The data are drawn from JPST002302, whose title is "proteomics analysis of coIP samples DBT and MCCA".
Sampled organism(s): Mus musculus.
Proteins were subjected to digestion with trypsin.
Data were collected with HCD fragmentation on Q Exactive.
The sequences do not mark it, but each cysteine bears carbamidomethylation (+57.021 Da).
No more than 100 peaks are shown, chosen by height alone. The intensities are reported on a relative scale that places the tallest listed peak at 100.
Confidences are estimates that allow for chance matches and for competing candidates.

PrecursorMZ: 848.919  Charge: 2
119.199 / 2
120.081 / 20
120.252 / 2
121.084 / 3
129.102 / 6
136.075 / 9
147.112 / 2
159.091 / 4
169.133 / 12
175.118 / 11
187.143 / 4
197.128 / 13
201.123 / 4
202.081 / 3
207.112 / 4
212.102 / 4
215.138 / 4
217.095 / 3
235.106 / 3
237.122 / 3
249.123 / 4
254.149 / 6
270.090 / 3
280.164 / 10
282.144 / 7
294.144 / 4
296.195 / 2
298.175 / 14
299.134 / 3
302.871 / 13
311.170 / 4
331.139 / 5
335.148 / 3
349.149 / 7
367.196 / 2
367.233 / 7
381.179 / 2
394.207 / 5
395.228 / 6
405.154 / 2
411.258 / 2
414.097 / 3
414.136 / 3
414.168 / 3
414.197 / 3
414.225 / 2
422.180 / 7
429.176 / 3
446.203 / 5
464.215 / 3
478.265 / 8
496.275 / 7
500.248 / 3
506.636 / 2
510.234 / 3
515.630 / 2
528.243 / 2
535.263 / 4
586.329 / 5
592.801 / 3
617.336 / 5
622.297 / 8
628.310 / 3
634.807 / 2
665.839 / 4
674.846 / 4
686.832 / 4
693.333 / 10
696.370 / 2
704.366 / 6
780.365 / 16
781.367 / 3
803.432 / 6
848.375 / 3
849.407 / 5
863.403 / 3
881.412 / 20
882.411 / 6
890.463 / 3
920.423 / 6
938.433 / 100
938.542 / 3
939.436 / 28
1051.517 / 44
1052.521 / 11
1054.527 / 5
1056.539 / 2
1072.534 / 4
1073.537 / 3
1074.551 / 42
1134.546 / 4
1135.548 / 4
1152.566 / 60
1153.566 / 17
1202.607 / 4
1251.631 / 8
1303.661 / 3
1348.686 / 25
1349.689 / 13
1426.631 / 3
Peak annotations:
- 175.118: y1 +R
- 335.148: y2 +C
- 422.180: y3 +S
- 535.263: y4 +I
- 622.297: y5 +S
- 693.333: y6 +A
- 780.365: y7 +S
- 881.412: y8 +T
- 938.433: y9 +G
- 1051.517: y10 +L
- 1152.566: y11 +T
- 1251.631: y12 +V
- 1348.686: y13 +P
- 674.846: y13^2
- 235.106: b2 +FS
- 349.149: b3 +N
- 446.203: b4 +P
- 405.154: y3-17
- 863.403: y8-18
- 920.423: y9-18
- 1134.546: y11-18
- 665.839: y13-18^2
- 217.095: b2-18
- 331.139: b3-18
- 429.176: b4-17
- 528.243: b5-17
- 628.310: b6-18
- 207.112: a2
- 169.133: internal PV-28
- 187.143: internal TL-28
- 197.128: internal PV
- 201.123: internal VT
- 202.081: internal SN
- 212.102: internal NP
- 215.138: internal TL
- 280.164: internal PVT-18
- 298.175: internal PVT
- 299.134: internal SNP
- 311.170: internal NPV
- 411.258: internal PVTL
- 120.081: immonium F
- 121.084: immonium F isotope
- 781.367: y7 isotope
- 882.411: y8 isotope
- 939.436: y9 isotope
- 1052.521: y10 isotope
- 1135.548: y11-18 isotope
- 1153.566: y11 isotope
- 1349.689: y13 isotope
Best match: FSNPVTLGTSASISCR, very high
Modifications: only the fixed ones | Chemical formula: C71H117N21O25S | Monoisotopic mass: 1695.8250 Da | Cleavages seen: 14 of 15 | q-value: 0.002 | Precursor neutral mass: 1695.823 Da | Specificity: one end was not made by the enzyme